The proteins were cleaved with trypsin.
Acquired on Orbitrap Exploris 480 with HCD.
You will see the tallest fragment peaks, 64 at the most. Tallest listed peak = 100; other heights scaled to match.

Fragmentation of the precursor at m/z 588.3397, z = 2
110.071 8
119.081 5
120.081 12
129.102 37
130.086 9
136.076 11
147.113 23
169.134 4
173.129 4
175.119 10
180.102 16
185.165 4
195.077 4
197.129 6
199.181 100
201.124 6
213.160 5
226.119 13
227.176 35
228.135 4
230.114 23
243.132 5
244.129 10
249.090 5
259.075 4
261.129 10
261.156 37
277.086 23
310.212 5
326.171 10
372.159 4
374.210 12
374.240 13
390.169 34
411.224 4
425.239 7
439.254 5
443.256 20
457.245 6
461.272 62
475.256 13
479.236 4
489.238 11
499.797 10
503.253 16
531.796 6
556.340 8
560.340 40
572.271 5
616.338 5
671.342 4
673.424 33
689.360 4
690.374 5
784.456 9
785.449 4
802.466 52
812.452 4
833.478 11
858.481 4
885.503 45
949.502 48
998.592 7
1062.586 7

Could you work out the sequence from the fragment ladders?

Since the precursor at m/z 588.3397 has charge 2+, its neutral mass is 1174.665 Da.

Beginning at water plus a proton (19.018), read the y ions from the C-terminus:
y1 147.113: +128.095 = K
y2 261.156: +114.043 = N
y3 374.240: +113.084 = L/I
y4 461.272: +87.032 = S
y5 560.340: +99.068 = V
y6 673.424: +113.084 = L/I
y7 802.466: +129.042 = E
y8 949.502: +147.036 = M(+15.99)
y9 1062.586: +113.084 = L/I
Last y ion to whole peptide (MH+): 113.09 = L/I

b ions: N-terminus first, starting mass one proton (1.007):
b2 227.176: +226.169 = perhaps L/I + L/I
b3 374.210: +147.034 = M(+15.99)
b4 503.253: +129.043 = E
b5 616.338: +113.085 = L/I

The spectrum is assigned to LLM[Oxidation]ELVSLNK, calculated mass 1174.663 Da. The mass differences alone cannot distinguish L from I.

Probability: 99%
Peak annotations: [(147.113, "y_1"), (261.156, "y_2"), (374.240, "y_3"), (461.272, "y_4"), (560.340, "y_5"), (673.424, "y_6"), (802.466, "y_7"), (949.502, "y_8"), (475.256, "y_8++"), (1062.586, "y_9"), (531.796, "y_9++"), (227.176, "b_2"), (374.210, "b_3"), (503.253, "b_4"), (616.338, "b_5"), (129.102, "y_1-H2O"), (130.086, "y_1-NH3"), (244.129, "y_2-NH3"), (443.256, "y_4-H2O"), (784.456, "y_7-H2O"), (885.503, "y_8-CH4SO"), (998.592, "y_9-CH4SO"), (499.797, "y_9-CH4SO++"), (310.212, "b_3-CH4SO"), (439.254, "b_4-CH4SO"), (199.181, "a_2"), (556.340, "precursor-CH4SO++"), (173.129, "SL-CO internal"), (185.165, "LV-CO internal"), (201.124, "SL internal"), (213.160, "LV internal"), (228.135, "LN internal"), (243.132, "EL internal"), (249.090, "M[Oxidation]E-CO internal"), (259.075, "M[Oxidation]E-H2O internal"), (261.129, "LM[Oxidation] internal"), (277.086, "M[Oxidation]E internal"), (372.159, "LM[Oxidation]E-H2O internal"), (390.169, "LM[Oxidation]E internal"), (489.238, "M[Oxidation]ELV internal")]